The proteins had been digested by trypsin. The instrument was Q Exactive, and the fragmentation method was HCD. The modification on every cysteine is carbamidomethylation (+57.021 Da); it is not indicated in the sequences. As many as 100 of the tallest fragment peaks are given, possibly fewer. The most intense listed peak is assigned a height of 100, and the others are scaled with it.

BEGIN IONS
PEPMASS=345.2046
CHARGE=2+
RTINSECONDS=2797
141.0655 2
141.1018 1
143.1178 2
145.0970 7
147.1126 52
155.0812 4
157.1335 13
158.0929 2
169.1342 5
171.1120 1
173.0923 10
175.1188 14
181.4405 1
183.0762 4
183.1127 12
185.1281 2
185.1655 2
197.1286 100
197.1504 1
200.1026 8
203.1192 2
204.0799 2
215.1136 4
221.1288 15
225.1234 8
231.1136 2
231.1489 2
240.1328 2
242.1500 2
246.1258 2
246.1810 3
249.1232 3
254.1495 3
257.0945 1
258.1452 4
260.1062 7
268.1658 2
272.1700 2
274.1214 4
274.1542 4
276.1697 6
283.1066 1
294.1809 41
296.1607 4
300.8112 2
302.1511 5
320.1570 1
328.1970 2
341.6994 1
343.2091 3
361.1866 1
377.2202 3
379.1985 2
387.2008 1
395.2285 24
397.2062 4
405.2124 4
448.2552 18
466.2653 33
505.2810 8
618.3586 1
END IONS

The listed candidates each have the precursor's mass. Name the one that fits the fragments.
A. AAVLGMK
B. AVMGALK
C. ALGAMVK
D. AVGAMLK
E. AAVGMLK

Candidate C. Per candidate, the matched b and y ions number 4 for A, 4 for B, 8 for C, 3 for D and 4 for E.

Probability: 99%
Fragment matches:
- 147.1126: y1
- 157.1335: a2
- 185.1281: b2
- 242.1500: b3
- 246.1810: y2
- 260.1062: int(GAM)
- 302.1511: int(AMV)
- 377.2202: y3
- 448.2552: y4
- 505.2810: y5
- 618.3586: y6